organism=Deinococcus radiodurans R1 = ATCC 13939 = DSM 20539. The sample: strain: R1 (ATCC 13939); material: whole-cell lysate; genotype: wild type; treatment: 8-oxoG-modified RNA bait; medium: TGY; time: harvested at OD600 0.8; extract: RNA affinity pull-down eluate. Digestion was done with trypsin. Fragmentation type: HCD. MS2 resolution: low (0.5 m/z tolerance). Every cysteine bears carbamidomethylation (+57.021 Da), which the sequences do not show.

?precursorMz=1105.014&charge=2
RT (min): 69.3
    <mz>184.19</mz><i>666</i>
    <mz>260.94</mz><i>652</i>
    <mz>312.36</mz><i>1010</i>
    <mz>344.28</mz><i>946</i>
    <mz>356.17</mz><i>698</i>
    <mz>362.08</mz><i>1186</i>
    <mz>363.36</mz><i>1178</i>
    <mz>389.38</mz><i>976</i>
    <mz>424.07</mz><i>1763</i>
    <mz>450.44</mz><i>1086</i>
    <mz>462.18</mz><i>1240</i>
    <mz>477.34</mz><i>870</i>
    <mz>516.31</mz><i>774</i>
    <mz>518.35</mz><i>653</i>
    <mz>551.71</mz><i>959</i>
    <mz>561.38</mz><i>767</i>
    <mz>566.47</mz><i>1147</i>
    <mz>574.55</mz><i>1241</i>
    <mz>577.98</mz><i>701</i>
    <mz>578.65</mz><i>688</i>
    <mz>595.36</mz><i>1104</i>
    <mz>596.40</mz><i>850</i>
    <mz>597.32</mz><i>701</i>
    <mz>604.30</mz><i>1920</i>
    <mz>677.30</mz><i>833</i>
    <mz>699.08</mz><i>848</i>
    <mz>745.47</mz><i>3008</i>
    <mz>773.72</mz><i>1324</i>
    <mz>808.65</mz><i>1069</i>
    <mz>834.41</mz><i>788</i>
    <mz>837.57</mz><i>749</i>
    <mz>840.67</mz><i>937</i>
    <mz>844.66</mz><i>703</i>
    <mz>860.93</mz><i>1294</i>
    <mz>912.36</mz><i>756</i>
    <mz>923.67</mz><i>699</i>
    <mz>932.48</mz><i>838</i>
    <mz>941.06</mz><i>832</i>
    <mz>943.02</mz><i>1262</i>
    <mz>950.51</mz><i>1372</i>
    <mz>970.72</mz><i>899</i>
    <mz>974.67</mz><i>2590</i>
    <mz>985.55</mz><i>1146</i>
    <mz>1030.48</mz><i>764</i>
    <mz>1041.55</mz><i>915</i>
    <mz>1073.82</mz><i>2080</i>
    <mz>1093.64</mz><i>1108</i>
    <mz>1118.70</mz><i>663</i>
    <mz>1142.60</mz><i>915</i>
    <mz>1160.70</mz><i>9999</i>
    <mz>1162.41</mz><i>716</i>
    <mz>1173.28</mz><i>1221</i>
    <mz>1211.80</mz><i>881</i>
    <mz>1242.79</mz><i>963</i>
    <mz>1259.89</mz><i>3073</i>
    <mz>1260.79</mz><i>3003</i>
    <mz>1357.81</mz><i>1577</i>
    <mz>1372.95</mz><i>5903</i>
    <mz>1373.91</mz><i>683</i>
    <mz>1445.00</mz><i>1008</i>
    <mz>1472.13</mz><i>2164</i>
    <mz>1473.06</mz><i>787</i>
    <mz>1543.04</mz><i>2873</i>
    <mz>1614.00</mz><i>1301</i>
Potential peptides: {"FEM[+15.9949]GDAAVLVSVNDGPNNTSR": 0.99}
Modified residues: oxidation on M3; Theoretical neutral mass: 2208.0117 Da; Share of listed intensity explained: 51%; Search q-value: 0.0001; Protein match: YbjN domain-containing protein (DR_1245, Q9RUY5)
Ions assigned:
    <mz>184.19</mz><i>666</i> [n/a]
    <mz>260.94</mz><i>652</i> [n/a]
    <mz>312.36</mz><i>1010</i> [n/a]
    <mz>344.28</mz><i>946</i> [n/a]
    <mz>356.17</mz><i>698</i> [n/a]
    <mz>362.08</mz><i>1186</i> [n/a]
    <mz>363.36</mz><i>1178</i> [y3]
    <mz>389.38</mz><i>976</i> [n/a]
    <mz>424.07</mz><i>1763</i> [n/a]
    <mz>450.44</mz><i>1086</i> [n/a]
    <mz>462.18</mz><i>1240</i> [n/a]
    <mz>477.34</mz><i>870</i> [y4]
    <mz>516.31</mz><i>774</i> [n/a]
    <mz>518.35</mz><i>653</i> [n/a]
    <mz>551.71</mz><i>959</i> [n/a]
    <mz>561.38</mz><i>767</i> [n/a]
    <mz>566.47</mz><i>1147</i> [n/a]
    <mz>574.55</mz><i>1241</i> [y5-NH3]
    <mz>577.98</mz><i>701</i> [n/a]
    <mz>578.65</mz><i>688</i> [n/a]
    <mz>595.36</mz><i>1104</i> [n/a]
    <mz>596.40</mz><i>850</i> [n/a]
    <mz>597.32</mz><i>701</i> [n/a]
    <mz>604.30</mz><i>1920</i> [n/a]
    <mz>677.30</mz><i>833</i> [n/a]
    <mz>699.08</mz><i>848</i> [n/a]
    <mz>745.47</mz><i>3008</i> [y7]
    <mz>773.72</mz><i>1324</i> [n/a]
    <mz>808.65</mz><i>1069</i> [n/a]
    <mz>834.41</mz><i>788</i> [n/a]
    <mz>837.57</mz><i>749</i> [b8]
    <mz>840.67</mz><i>937</i> [n/a]
    <mz>844.66</mz><i>703</i> [n/a]
    <mz>860.93</mz><i>1294</i> [n/a]
    <mz>912.36</mz><i>756</i> [n/a]
    <mz>923.67</mz><i>699</i> [n/a]
    <mz>932.48</mz><i>838</i> [b9-H2O]
    <mz>941.06</mz><i>832</i> [n/a]
    <mz>943.02</mz><i>1262</i> [n/a]
    <mz>950.51</mz><i>1372</i> [b9]
    <mz>970.72</mz><i>899</i> [n/a]
    <mz>974.67</mz><i>2590</i> [y9]
    <mz>985.55</mz><i>1146</i> [n/a]
    <mz>1030.48</mz><i>764</i> [n/a]
    <mz>1041.55</mz><i>915</i> [n/a]
    <mz>1073.82</mz><i>2080</i> [y10]
    <mz>1093.64</mz><i>1108</i> [n/a]
    <mz>1118.70</mz><i>663</i> [b11-H2O]
    <mz>1142.60</mz><i>915</i> [n/a]
    <mz>1160.70</mz><i>9999</i> [y11]
    <mz>1162.41</mz><i>716</i> [n/a]
    <mz>1173.28</mz><i>1221</i> [n/a]
    <mz>1211.80</mz><i>881</i> [n/a]
    <mz>1242.79</mz><i>963</i> [y12-NH3]
    <mz>1259.89</mz><i>3073</i> [y12]
    <mz>1260.79</mz><i>3003</i> [y12 iso1]
    <mz>1357.81</mz><i>1577</i> [n/a]
    <mz>1372.95</mz><i>5903</i> [y13]
    <mz>1373.91</mz><i>683</i> [y13 iso1]
    <mz>1445.00</mz><i>1008</i> [n/a]
    <mz>1472.13</mz><i>2164</i> [y14]
    <mz>1473.06</mz><i>787</i> [y14 iso1]
    <mz>1543.04</mz><i>2873</i> [y15]
    <mz>1614.00</mz><i>1301</i> [y16]